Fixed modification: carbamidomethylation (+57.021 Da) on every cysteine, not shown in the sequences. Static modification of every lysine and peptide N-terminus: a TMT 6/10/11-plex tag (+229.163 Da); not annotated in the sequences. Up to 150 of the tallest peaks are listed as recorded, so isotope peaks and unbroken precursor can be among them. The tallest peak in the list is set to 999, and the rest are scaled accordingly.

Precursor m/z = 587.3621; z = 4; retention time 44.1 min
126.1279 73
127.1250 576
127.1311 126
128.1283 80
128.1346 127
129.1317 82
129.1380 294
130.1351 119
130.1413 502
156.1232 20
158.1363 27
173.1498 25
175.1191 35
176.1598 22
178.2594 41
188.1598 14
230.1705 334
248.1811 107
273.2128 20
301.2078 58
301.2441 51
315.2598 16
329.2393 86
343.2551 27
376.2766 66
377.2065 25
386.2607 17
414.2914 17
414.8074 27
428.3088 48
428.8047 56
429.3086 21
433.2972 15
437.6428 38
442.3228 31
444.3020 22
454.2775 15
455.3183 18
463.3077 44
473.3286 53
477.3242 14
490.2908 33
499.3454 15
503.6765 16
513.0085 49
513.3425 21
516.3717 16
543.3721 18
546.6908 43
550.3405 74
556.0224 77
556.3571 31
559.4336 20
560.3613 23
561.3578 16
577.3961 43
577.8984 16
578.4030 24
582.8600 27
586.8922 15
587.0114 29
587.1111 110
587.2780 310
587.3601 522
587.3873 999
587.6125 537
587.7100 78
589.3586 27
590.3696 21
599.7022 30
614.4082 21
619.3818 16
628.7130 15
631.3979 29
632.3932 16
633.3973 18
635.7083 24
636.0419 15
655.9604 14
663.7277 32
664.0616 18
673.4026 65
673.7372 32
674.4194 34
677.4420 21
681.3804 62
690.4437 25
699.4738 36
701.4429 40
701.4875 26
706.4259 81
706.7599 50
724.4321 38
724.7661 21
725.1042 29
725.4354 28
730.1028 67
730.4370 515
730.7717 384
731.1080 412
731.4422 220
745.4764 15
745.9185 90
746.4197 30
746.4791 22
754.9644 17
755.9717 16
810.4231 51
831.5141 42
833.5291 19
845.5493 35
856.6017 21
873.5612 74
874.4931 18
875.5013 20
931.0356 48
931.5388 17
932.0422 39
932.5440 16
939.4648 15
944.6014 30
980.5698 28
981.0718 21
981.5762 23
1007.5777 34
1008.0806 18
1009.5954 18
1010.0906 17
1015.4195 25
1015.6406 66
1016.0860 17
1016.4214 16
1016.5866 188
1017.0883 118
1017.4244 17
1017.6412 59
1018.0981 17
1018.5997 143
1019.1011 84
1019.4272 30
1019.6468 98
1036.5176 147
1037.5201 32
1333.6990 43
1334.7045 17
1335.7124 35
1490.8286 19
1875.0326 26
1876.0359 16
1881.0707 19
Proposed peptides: {"VLGKPKPEEMSSK": "99%"}
Mods: only the fixed ones | Chemical formula: C94[13C]16H188N20[15N]4O28S | Error: +1.2 ppm | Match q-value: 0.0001 | Neutral mass: 2345.419 Da | Order not shown by the fragments: P5-K6
Matched peaks:
m/z 376.2766: y1
m/z 463.3077: y2
m/z 550.3405: y3
m/z 681.3804: y4
m/z 810.4231: y5
m/z 939.4648: y6
m/z 1036.5176: y7
m/z 1490.8286: y9
m/z 745.9185: y9^2
m/z 635.7083: y11^3
m/z 1009.5954: y12^2
m/z 673.4026: y12^3
m/z 329.2393: b1
m/z 442.3228: b2
m/z 499.3454: b3
m/z 856.6017: b4
m/z 428.8047: b4^2
m/z 655.9604: b6^2
m/z 437.6428: b6^3
m/z 513.0085: b8^3
m/z 833.5291: b9^2
m/z 556.0224: b9^3
m/z 599.7022: b10^3
m/z 628.7130: b11^3
m/z 301.2441: a1
m/z 582.8600: prec-18^4
m/z 587.3601: prec^4
m/z 230.1705: cleaved tag
m/z 126.1279: tag reporter
m/z 127.1250: tag reporter
m/z 127.1311: tag reporter
m/z 128.1283: tag reporter
m/z 128.1346: tag reporter
m/z 129.1317: tag reporter
m/z 129.1380: tag reporter
m/z 130.1351: tag reporter
m/z 130.1413: tag reporter
m/z 429.3086: b4^2 M+1
m/z 513.3425: b8^3 M+1
m/z 556.3571: b9^3 M+1
m/z 587.6125: prec^4 M+1
m/z 636.0419: y11^3 M+1
m/z 673.7372: y12^3 M+1
m/z 746.4197: y9^2 M+1
m/z 1010.0906: y12^2 M+1
m/z 1037.5201: y7 M+1

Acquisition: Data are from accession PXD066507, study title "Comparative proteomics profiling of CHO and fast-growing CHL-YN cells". Origin (species): Cricetulus griseus. The sample: tmt channels: CHO-K1-IgG cells, CHL-YN-IgG cells, lung tissue (triplicates); fraction: 24. Enzyme used for proteolysis: trypsin. Note that the data were acquired on Orbitrap Fusion Lumos with HCD fragmentation.